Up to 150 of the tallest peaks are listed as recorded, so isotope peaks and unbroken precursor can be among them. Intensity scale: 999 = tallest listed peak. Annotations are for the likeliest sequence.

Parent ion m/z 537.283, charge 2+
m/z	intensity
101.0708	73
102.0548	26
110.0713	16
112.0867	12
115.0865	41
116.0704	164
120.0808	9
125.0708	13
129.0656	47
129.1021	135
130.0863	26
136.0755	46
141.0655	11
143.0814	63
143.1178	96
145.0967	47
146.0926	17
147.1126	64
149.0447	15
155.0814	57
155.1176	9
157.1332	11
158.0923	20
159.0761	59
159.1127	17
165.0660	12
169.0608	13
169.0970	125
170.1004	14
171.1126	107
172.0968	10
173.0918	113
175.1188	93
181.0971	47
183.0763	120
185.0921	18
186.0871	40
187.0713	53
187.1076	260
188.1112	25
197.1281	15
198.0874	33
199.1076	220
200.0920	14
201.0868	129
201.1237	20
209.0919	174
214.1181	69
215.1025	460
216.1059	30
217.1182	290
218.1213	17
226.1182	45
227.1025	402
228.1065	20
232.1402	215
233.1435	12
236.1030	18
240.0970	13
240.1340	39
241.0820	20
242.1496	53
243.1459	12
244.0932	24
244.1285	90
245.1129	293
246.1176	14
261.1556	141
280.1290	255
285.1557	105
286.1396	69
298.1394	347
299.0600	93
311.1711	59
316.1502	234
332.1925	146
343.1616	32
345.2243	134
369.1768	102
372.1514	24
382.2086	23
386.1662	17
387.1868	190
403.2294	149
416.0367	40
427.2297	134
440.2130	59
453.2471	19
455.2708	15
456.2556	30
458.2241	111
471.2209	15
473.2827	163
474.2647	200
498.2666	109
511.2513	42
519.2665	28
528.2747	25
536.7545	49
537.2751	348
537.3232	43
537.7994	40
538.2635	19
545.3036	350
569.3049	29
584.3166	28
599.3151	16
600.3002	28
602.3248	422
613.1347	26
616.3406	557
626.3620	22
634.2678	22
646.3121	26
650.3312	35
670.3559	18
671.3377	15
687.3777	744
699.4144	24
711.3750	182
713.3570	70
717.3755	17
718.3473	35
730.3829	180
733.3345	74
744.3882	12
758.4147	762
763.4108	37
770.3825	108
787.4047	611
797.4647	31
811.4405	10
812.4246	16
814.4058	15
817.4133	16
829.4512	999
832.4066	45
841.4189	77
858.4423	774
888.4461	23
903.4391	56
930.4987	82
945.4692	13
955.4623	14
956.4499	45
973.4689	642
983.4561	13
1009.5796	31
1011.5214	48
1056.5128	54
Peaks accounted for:
147.1126 → y1
261.1556 → y2
332.1925 → y3
403.2294 → y4
474.2647 → y5
545.3036 → y6
616.3406 → y7
687.3777 → y8
758.4147 → y9
829.4512 → y10
930.4987 → y11
245.1129 → b2
316.1502 → b3
387.1868 → b4
458.2241 → b5
600.3002 → b7
671.3377 → b8
129.1021 → y1-H2O
130.0863 → y1-NH3
243.1459 → y2-H2O
244.1285 → y2-NH3
599.3151 → y7-NH3
670.3559 → y8-NH3
812.4246 → y10-NH3
227.1025 → b2-H2O
298.1394 → b3-H2O
369.1768 → b4-H2O
440.2130 → b5-H2O
511.2513 → b6-H2O
116.0704 → a1
217.1182 → a2
528.2747 → precursor-H2O^2+
115.0865 → AA-CO internal
143.0814 → AA internal
145.0967 → TA-CO internal
155.0814 → TA-H2O internal
158.0923 → AN-CO internal
173.0918 → TA internal
186.0871 → AN internal
214.1181 → AAA internal
285.1557 → AAAA internal
218.1213 → a2 isotope
228.1065 → b2-H2O isotope
246.1176 → b2 isotope
Interpretation: [Acetyl]-TTAAAAAAAANK
Confidence: 85%
Not ruled out: none close
Mods: acetylation on the N-terminus; Matched intensity: 46%; Cleavages seen: 11 of 11; Source protein: Histone H2A (LOC104217304, A0A1U7VCM2); Neutral mass: 1072.551 Da

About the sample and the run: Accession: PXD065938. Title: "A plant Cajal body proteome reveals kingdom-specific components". Material from Nicotiana benthamiana was analysed. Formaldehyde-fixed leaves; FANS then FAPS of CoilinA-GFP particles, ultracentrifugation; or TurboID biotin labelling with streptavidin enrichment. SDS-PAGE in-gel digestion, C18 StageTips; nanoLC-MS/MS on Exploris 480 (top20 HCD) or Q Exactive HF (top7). Experimental condition: material: leaf nuclear fractions and isolated Cajal bodies; extract: fluorescence-activated sorted nuclei and particles, crosslink reversed; method: label-free, Orbitrap Exploris 480, top20 HCD; pooled peak list. Enzyme: trypsin. Fragment peaks have been charge-reduced to 1+ wherever their charge could be determined.